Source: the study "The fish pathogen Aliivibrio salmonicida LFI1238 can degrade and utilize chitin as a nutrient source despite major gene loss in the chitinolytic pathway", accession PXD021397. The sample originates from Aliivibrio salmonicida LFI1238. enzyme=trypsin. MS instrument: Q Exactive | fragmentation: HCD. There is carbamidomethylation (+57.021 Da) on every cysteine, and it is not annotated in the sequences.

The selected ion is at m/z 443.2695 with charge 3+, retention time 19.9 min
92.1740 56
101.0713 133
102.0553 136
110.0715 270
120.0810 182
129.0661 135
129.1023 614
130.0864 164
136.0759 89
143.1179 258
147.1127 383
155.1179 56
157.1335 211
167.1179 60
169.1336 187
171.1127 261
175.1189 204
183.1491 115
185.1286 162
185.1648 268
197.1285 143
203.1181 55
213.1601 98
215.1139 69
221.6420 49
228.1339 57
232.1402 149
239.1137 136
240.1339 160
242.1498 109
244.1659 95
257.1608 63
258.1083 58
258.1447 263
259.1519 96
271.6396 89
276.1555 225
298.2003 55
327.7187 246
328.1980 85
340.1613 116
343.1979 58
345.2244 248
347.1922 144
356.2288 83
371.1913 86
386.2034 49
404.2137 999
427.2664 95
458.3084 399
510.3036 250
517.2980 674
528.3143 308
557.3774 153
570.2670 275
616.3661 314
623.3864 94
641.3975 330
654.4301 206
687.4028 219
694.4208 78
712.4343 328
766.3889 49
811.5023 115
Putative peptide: KQVATLAVIGAEK
Estimated confidence: secure, 99%
PTMs: none; Elemental formula: C59H106N16O18; Calculated mass: 1326.7871 Da; Protein: ATP synthase subunit b (atpF, B6EHU1); Protein positions: 122-134; Taxon: Aliivibrio salmonicida; Measured neutral mass: 1326.787 Da
Explained peaks:
y1 147.11
y2 276.16
y3 347.19
y4 404.21
y5 517.30
y5 2+ 259.15
y6 616.37
y7 687.40
b2 257.16
b3 356.23
b4 427.27
b5 528.31
b6 641.40
b7 712.43
b8 811.50
y1-H2O 129.10
y1-NH3 130.09
y2-H2O 258.14
y4-H2O 386.20
b2-NH3 240.13
b2-H2O 2+ 120.08
b5-H2O 510.30
b6-H2O 623.39
b7-H2O 694.42
internal GA 129.07
internal VA-CO 143.12
internal LA-CO 157.13
internal VA 171.11
internal LA 185.13
internal VI-CO 185.16
internal VI 213.16
internal QV 228.13
internal IGA 242.15
internal GAE 258.11
internal IGAE 371.19
imm(Q) 101.07
imm(E) 102.06